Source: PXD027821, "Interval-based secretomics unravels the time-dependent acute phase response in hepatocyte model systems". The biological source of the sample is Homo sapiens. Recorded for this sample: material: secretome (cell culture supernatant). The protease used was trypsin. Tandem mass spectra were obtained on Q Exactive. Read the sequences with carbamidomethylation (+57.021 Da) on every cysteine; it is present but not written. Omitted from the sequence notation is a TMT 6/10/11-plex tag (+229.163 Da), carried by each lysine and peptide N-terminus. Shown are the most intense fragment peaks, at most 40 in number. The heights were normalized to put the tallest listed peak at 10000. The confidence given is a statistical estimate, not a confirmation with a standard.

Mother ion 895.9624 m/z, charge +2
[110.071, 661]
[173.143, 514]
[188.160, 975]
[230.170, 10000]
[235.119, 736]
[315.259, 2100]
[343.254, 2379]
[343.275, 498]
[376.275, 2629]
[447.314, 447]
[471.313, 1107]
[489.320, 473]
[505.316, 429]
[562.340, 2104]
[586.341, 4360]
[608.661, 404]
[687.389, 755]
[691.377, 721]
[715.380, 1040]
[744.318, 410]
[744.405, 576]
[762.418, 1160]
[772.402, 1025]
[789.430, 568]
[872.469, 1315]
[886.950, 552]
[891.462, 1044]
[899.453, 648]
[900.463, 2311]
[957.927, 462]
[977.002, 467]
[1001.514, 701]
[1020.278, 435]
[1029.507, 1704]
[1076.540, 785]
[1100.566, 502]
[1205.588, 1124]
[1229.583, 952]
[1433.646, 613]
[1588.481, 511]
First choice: LQDEGQEAEGEK [very high]
Formula: C69[13C]8H125N17[15N]2O29
Calculated monoisotopic mass: 1789.9100 Da
Matched intensity: 81%
Bonds covered: 11 of 11
Residues whose order the peaks leave open: none
Peak labels: 230.17 -> intact tag, 315.26 -> a1, 343.25 -> b1, 376.28 -> y1, 471.31 -> b2, 505.32 -> y2, 562.34 -> y3, 586.34 -> b3, 687.39 -> a4, 691.38 -> y4, 715.38 -> b4, 744.41 -> y5-H2O, 762.42 -> y5, 772.40 -> b5, 872.47 -> a6, 886.95 -> p-H2O++, 891.46 -> y6, 900.46 -> b6, 1001.51 -> y7-H2O, 1029.51 -> b7, 1076.54 -> y8, 1205.59 -> y9, 1229.58 -> b9